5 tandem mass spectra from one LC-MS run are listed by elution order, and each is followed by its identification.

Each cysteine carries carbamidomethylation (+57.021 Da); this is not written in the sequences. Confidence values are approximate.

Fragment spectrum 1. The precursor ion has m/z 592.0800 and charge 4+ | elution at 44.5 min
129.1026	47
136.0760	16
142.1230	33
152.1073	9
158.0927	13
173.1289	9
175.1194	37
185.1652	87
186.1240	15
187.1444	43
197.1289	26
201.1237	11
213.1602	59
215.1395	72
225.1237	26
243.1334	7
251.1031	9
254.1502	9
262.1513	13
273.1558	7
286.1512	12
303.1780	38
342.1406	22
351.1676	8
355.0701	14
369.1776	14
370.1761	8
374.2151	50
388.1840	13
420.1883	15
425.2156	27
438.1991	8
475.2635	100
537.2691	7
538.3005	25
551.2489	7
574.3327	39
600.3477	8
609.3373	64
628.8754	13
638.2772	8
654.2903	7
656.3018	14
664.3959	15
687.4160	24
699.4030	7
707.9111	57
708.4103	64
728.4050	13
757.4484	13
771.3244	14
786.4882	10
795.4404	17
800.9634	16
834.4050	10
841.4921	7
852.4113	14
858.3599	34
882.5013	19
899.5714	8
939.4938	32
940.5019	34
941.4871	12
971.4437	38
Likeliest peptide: ITSGKDYSVSANSRIVIVTAGAR, 0.99
Elemental formula: C101H173N31O34; Calculated monoisotopic mass: 2364.2761 Da; Precursor error: +6.2 ppm; Share of listed intensity explained: 61%
What each peak is: 175.1194 is y1, 303.1780 is y3, 374.2151 is y4, 475.2635 is y5, 574.3327 is y6, 687.4160 is y7, 786.4882 is y8, 899.5714 is y9, 628.8754 is y12^2+, 664.3959 is y13^2+, 707.9111 is y14^2+, 757.4484 is y15^2+, 800.9634 is y16^2+, 882.5013 is y17^2+, 215.1395 is b2, 852.4113 is b8, 158.0927 is y1-NH3, 286.1512 is y3-NH3, 699.4030 is y14-NH3^2+, 197.1289 is b2-H2O, 834.4050 is b8-H2O, 187.1444 is a2, 173.1289 is internal VT-CO, 185.1652 is internal IV-CO, 186.1240 is internal GK, 201.1237 is internal VT, 213.1602 is internal IV, 251.1031 is internal YS, 273.1558 is internal SGK, 388.1840 is internal SGKD, 136.0760 is Imm-Y, 708.4103 is y14^2+ M+1

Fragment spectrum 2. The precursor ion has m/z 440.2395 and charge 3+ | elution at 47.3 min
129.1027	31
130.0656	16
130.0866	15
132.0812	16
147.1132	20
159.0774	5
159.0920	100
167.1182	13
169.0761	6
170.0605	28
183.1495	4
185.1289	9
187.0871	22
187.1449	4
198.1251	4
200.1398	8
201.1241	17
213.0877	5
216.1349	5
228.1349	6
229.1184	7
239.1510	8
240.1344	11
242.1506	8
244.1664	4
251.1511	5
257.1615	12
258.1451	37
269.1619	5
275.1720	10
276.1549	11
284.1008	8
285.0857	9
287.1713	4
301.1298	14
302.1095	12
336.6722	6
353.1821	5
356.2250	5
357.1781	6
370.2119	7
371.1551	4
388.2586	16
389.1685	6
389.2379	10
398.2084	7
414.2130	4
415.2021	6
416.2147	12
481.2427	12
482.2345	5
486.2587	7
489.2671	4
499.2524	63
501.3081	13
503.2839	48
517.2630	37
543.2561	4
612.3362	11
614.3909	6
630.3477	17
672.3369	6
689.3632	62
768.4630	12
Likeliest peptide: KSAETLWN[Deamidated]IQK, 0.90 / KSAETLWNIQ[Deamidated]K, 0.05
The doubt is over which residue is modified.
Elemental formula: C59H95N15O19; Calculated monoisotopic mass: 1317.6929 Da; Precursor error: +2.9 ppm; Share of listed intensity explained: 65%
What each peak is for the leading candidate: 147.1132 is y1, 275.1720 is y2, 388.2586 is y3, 503.2839 is y4, 689.3632 is y5, 216.1349 is b2, 287.1713 is b3, 416.2147 is b4, 517.2630 is b5, 630.3477 is b6, 129.1027 is y1-H2O, 130.0866 is y1-NH3, 257.1615 is y2-H2O, 258.1451 is y2-NH3, 486.2587 is y4-NH3, 672.3369 is y5-NH3, 336.6722 is y5-NH3^2+, 198.1251 is b2-H2O, 269.1619 is b3-H2O, 398.2084 is b4-H2O, 499.2524 is b5-H2O, 612.3362 is b6-H2O, 489.2671 is a5, 159.0774 is internal SA, 201.1241 is internal N[Deamidated]I-CO, 229.1184 is internal N[Deamidated]I, 242.1506 is internal IQ, 357.1781 is internal N[Deamidated]IQ, 389.1685 is internal SAET, 543.2561 is internal WN[Deamidated]IQ, 159.0920 is Imm-W

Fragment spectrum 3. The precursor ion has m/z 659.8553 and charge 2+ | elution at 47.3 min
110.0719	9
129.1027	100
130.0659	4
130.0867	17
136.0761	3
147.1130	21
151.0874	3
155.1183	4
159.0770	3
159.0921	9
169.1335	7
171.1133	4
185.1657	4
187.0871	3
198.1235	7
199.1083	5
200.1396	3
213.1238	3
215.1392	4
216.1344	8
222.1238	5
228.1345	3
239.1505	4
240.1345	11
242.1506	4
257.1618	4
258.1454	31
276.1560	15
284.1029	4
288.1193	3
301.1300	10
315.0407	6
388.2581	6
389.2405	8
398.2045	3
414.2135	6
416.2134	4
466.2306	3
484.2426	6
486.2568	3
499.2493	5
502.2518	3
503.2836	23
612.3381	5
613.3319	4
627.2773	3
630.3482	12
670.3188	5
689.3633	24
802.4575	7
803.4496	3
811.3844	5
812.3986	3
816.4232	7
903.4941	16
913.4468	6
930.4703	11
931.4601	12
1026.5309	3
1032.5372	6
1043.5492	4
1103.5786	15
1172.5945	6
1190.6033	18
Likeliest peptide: KSAETLWNIQ[Deamidated]K, 0.99
Elemental formula: C59H95N15O19; Calculated monoisotopic mass: 1317.6929 Da; Precursor error: +2.4 ppm; Share of listed intensity explained: 75%
What each peak is: 147.1130 is y1, 276.1560 is y2, 389.2405 is y3, 503.2836 is y4, 689.3633 is y5, 903.4941 is y7, 1032.5372 is y8, 1103.5786 is y9, 1190.6033 is y10, 216.1344 is b2, 416.2134 is b4, 630.3482 is b6, 816.4232 is b7, 930.4703 is b8, 1043.5492 is b9, 1172.5945 is b10, 129.1027 is y1-H2O, 130.0867 is y1-NH3, 258.1454 is y2-H2O, 486.2568 is y4-NH3, 198.1235 is b2-H2O, 199.1083 is b2-NH3, 398.2045 is b4-H2O, 499.2493 is b5-H2O, 612.3381 is b6-H2O, 913.4468 is b8-NH3, 1026.5309 is b9-NH3, 159.0770 is internal SA, 200.1396 is internal NI-CO, 215.1392 is internal TL, 228.1345 is internal NI, 288.1193 is internal SAE, 301.1300 is internal WN, 414.2135 is internal LWN, 159.0921 is Imm-W

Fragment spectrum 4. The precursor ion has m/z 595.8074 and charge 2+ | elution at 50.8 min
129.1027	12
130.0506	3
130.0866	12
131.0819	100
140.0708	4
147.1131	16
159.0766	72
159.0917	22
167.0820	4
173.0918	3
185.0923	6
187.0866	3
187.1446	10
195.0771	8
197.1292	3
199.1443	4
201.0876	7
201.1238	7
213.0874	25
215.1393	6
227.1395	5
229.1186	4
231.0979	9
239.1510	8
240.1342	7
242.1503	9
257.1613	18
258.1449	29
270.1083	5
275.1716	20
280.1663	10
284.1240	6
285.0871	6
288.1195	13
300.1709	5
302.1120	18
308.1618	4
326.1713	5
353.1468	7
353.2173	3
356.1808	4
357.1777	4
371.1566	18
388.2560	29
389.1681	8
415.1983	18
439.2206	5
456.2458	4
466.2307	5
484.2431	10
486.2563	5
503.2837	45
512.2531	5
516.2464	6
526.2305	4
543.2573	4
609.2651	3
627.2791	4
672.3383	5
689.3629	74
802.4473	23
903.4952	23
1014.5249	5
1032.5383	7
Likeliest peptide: SAETLWN[Deamidated]IQK, 0.99
Elemental formula: C53H83N13O18; Calculated monoisotopic mass: 1189.5979 Da; Precursor error: +2.0 ppm; Share of listed intensity explained: 84%
What each peak is: 147.1131 is y1, 275.1716 is y2, 388.2560 is y3, 503.2837 is y4, 689.3629 is y5, 802.4473 is y6, 903.4952 is y7, 1032.5383 is y8, 159.0766 is b2, 288.1195 is b3, 389.1681 is b4, 129.1027 is y1-H2O, 130.0866 is y1-NH3, 257.1613 is y2-H2O, 258.1449 is y2-NH3, 486.2563 is y4-NH3, 672.3383 is y5-NH3, 1014.5249 is y8-H2O, 270.1083 is b3-H2O, 371.1566 is b4-H2O, 484.2431 is b5-H2O, 131.0819 is a2, 173.0918 is internal AE-CO, 187.1446 is internal TL-CO, 197.1292 is internal TL-H2O, 201.0876 is internal AE, 201.1238 is internal N[Deamidated]I-CO, 213.0874 is internal ET-H2O, 215.1393 is internal TL, 229.1186 is internal N[Deamidated]I, 231.0979 is internal ET, 242.1503 is internal IQ, 300.1709 is internal LW, 302.1120 is internal WN[Deamidated], 357.1777 is internal N[Deamidated]IQ, 415.1983 is internal LWN[Deamidated], 516.2464 is internal TLWN[Deamidated], 543.2573 is internal WN[Deamidated]IQ, 159.0917 is Imm-W

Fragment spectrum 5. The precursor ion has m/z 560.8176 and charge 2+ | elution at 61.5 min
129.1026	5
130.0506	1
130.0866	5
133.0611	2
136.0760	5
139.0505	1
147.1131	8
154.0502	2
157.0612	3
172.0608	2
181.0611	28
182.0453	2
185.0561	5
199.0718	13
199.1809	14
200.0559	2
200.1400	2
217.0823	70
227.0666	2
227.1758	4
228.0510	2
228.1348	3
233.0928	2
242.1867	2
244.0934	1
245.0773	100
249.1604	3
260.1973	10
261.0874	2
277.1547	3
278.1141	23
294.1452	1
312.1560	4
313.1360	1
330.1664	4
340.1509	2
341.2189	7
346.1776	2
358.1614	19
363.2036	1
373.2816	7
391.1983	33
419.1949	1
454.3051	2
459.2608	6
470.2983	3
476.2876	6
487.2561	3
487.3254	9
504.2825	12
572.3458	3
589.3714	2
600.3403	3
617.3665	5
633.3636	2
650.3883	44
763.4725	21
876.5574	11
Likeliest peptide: DQ[Deamidated]LIYNLLK, 0.99
Elemental formula: C52H85N11O16; Calculated monoisotopic mass: 1119.6176 Da; Precursor error: +2.7 ppm; Share of listed intensity explained: 80%
What each peak is: 147.1131 is y1, 260.1973 is y2, 373.2816 is y3, 487.3254 is y4, 650.3883 is y5, 763.4725 is y6, 876.5574 is y7, 245.0773 is b2, 358.1614 is b3, 129.1026 is y1-H2O, 130.0866 is y1-NH3, 242.1867 is y2-H2O, 470.2983 is y4-NH3, 633.3636 is y5-NH3, 227.0666 is b2-H2O, 228.0510 is b2-NH3, 340.1509 is b3-H2O, 217.0823 is a2, 330.1664 is a3, 199.1809 is internal LI-CO, 200.1400 is internal NL-CO, 227.1758 is internal LI, 228.1348 is internal NL, 249.1604 is internal IY-CO, 277.1547 is internal IY, 278.1141 is internal YN, 341.2189 is internal NLL, 391.1983 is internal IYN, 504.2825 is internal LIYN, 136.0760 is Imm-Y

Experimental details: Taxonomy: Homo sapiens. Digestion of the proteins employed trypsin. Fragmented by HCD.